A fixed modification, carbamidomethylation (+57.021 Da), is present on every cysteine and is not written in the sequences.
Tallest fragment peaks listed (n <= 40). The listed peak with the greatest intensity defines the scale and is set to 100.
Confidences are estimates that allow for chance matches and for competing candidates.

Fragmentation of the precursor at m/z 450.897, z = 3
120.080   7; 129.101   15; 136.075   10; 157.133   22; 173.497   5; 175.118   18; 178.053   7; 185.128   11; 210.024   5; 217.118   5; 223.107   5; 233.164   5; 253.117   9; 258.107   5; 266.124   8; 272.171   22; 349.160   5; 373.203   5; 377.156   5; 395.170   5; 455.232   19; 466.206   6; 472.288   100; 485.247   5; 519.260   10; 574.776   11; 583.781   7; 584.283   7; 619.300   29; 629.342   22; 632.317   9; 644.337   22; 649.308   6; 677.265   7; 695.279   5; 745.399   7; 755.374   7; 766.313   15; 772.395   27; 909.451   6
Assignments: y(1) +R 175.118; y(4) +PLS 472.288; y(6) +GD 644.337; y(7) +Q 772.395; y(8) +H 909.451; y(8)++ 455.232; y(10)++ +GA 519.260; y(11)++ +E 583.781; y(12)++ +A 619.300; b(2) +IA 185.128; y(7)-NH3 755.374; y(11)-H2O++ 574.776; a(2) 157.133; int(AEG) 258.107; int(HQ) 266.124; int(EGAH) 395.170; y(11)++ iso1 584.283
Proposed peptides:
  IAEGAHQGDPLSR	99%
Modifications: none
Protein: N-acetyl-D-glucosamine kinase (Nagk, Q9QZ08)
Position in protein: 220-232
Taxon: Mus musculus
Observed mass: 1349.669 Da
Order not shown by the fragments: G4-A5, G8-D9, P10-S12

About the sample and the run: Source species: Mus musculus. Proteins were subjected to digestion with trypsin. Tandem mass spectra were obtained on Orbitrap Fusion Lumos by means of HCD fragmentation.